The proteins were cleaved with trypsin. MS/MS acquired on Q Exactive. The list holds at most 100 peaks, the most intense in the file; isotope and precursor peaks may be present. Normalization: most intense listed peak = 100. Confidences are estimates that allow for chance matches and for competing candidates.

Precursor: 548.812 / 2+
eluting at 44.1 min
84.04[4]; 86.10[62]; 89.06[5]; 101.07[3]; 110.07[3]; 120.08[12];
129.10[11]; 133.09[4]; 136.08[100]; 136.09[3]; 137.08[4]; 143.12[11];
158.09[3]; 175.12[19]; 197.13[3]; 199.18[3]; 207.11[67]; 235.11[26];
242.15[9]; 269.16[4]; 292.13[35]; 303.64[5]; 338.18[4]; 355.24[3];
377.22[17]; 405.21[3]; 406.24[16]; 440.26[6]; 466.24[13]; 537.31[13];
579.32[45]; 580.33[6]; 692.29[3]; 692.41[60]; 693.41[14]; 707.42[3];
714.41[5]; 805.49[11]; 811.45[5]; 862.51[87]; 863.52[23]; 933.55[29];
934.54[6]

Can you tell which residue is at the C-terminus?
Arginine, i.e. R.

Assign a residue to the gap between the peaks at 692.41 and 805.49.
Measured gap 113.08 versus residue mass 113.08: a match to leucine or isoleucine (L/I).

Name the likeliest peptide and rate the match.
YAGLLLQYR (99%)

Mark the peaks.
84.04 [Q-17 immonium], 86.10 [L/I immonium], 101.07 [Q immonium], 136.08 [Y immonium], 137.08 [Y immonium+i], 158.09 [y1-17], 175.12 [y1], 207.11 [a2], 235.11 [b2], 242.15 [internal LQ], 292.13 [b3], 338.18 [y2], 355.24 [internal LLQ], 377.22 [a4], 405.21 [b4], 466.24 [y3], 579.32 [y4], 580.33 [y4+i], 692.41 [y5], 805.49 [y6], 862.51 [y7], 863.52 [y7+i], 933.55 [y8]